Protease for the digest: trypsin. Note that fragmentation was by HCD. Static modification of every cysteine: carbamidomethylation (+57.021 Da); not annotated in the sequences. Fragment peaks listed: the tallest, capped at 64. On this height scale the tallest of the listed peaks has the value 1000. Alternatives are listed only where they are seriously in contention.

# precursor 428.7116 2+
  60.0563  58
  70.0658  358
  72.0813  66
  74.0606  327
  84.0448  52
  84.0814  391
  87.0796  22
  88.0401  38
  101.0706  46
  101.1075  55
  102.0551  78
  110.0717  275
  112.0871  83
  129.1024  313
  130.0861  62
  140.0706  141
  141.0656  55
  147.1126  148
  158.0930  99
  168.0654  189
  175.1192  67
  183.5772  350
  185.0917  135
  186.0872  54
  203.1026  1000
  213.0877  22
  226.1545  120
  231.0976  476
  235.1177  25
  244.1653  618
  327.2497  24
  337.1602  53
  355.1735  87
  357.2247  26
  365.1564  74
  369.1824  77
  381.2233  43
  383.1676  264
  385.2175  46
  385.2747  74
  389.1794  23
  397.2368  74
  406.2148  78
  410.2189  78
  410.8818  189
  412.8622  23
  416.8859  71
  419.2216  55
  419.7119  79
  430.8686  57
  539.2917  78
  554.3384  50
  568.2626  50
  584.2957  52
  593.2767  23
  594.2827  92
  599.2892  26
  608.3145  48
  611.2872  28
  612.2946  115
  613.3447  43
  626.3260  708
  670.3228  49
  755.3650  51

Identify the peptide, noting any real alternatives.
  TESGTHPK 99%

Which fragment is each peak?
70.0658 -> imm P, 74.0606 -> a1, 84.0448 -> imm E-18, 84.0814 -> imm K-17, 101.1075 -> imm K, 102.0551 -> imm E, 110.0717 -> imm H, 129.1024 -> y1-18, 130.0861 -> y1-17, 147.1126 -> y1, 203.1026 -> a2, 213.0877 -> b2-18, 226.1545 -> y2-18, 231.0976 -> b2, 235.1177 -> internal HP, 244.1653 -> y2, 369.1824 -> y7-18^2+, 381.2233 -> y3, 383.1676 -> internal SGTH, 539.2917 -> y5, 608.3145 -> y6-18, 626.3260 -> y6, 755.3650 -> y7